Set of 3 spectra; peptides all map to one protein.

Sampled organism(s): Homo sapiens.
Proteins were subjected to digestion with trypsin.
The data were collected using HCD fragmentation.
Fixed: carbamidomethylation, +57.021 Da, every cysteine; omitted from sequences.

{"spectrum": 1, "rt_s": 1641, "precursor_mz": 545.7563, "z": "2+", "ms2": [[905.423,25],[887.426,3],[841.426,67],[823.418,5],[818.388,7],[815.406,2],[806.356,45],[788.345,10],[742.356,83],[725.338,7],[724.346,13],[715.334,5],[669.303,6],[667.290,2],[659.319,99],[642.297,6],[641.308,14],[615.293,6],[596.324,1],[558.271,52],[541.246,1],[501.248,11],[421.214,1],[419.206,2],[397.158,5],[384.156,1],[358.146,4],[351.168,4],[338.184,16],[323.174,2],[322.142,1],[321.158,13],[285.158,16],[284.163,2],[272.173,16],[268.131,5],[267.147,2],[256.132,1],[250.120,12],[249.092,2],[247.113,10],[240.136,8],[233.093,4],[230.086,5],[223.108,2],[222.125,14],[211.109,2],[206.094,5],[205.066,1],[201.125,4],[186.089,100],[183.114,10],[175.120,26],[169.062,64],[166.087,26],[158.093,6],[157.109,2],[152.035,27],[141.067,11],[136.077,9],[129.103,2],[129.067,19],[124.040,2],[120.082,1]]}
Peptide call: GQVM(+15.99)TGYYR, 0.99
Fragment annotation: imm Y = 136.077 | y1-H2O = 157.109 | a2 = 158.093 | b2-NH3 = 169.062 | y1 = 175.120 | b2 = 186.089 | internal VM(+15.99) = 247.113 | internal M(+15.99)T = 249.092 | b3-H2O = 267.147 | b3-NH3 = 268.131 | b3 = 285.158 | y2-NH3 = 321.158 | internal TGY = 322.142 | y2 = 338.184 | internal GYY = 384.156 | y3 = 501.248 | y4-NH3 = 541.246 | y4 = 558.271 | y5-H2O = 641.308 | y5-NH3 = 642.297 | y5 = 659.319 | y6-CH4SO = 742.356 | y6-H2O = 788.345 | y6 = 806.356 | y7-CH4SO = 841.426 | y7 = 905.423

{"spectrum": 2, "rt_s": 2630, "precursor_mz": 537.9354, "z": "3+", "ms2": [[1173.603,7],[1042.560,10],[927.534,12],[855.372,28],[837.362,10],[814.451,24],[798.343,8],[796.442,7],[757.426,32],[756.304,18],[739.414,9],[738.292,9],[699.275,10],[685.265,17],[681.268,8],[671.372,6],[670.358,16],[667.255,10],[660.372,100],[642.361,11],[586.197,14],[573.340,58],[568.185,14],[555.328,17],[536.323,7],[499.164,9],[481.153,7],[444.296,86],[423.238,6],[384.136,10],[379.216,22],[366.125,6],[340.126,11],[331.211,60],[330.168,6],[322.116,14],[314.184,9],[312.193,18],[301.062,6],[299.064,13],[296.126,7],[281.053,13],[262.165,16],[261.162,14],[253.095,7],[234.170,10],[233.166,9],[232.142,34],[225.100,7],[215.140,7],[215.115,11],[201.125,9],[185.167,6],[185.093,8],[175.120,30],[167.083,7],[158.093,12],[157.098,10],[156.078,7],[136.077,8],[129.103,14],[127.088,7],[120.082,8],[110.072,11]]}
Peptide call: VSDHMDLGPSELVGR, 0.99
Fragment annotation: imm H = 110.072 | internal VG-CO = 129.103 | internal VG = 157.098 | y1-NH3 = 158.093 | internal PS-H2O = 167.083 | y1 = 175.120 | internal PS = 185.093 | y2-NH3 = 215.115 | internal DH-CO = 225.100 | y2 = 232.142 | internal DH = 253.095 | y3-NH3 = 314.184 | internal SDH-H2O = 322.116 | internal SEL = 330.168 | y3 = 331.211 | internal SDH = 340.126 | y7^2+ = 379.216 | internal DHM = 384.136 | y4 = 444.296 | internal DHMD = 499.164 | y5-H2O = 555.328 | y5 = 573.340 | y6-H2O = 642.361 | y6 = 660.372 | b6-H2O = 667.255 | b6 = 685.265 | y7-H2O = 739.414 | y7 = 757.426 | y8-H2O = 796.442 | b7 = 798.343 | y8 = 814.451 | b8-H2O = 837.362 | b8 = 855.372 | y9 = 927.534 | y10 = 1042.560 | y11 = 1173.603

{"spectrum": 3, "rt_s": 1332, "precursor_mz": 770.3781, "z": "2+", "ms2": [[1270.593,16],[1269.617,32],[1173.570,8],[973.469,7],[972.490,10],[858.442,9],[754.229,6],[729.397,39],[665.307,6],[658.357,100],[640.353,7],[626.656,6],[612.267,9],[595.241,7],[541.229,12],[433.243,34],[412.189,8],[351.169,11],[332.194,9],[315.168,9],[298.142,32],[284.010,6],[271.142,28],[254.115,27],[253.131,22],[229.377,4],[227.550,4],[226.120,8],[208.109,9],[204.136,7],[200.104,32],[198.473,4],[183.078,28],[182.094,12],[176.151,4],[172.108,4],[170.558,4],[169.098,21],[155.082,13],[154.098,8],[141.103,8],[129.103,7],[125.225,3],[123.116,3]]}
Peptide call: QAAPAENEAPQTQGK, 0.99
Fragment annotation: y1-H2O = 129.103 | internal AP-CO = 141.103 | internal AP = 169.098 | a2 = 172.108 | b2-H2O = 182.094 | b2-NH3 = 183.078 | b2 = 200.104 | y2 = 204.136 | internal PQ = 226.120 | b3-H2O = 253.131 | b3-NH3 = 254.115 | b3 = 271.142 | internal PAE = 298.142 | y3-NH3 = 315.168 | y3 = 332.194 | b4-NH3 = 351.169 | internal PAEN = 412.189 | y4 = 433.243 | internal PAENE = 541.229 | internal PAENEA = 612.267 | y6 = 658.357 | y7 = 729.397 | y8 = 858.442 | y9 = 972.490 | y12 = 1269.617

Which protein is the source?
Neuronal PAS domain-containing protein 1 (NPAS1, Q99742).

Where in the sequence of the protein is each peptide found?
VSDHMDLGPSELVGR (322-336), GQVMTGYYR (361-369), QAAPAENEAPQTQGK (447-461).

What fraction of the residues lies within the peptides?
Together they cover 39 out of 590 residues (7%).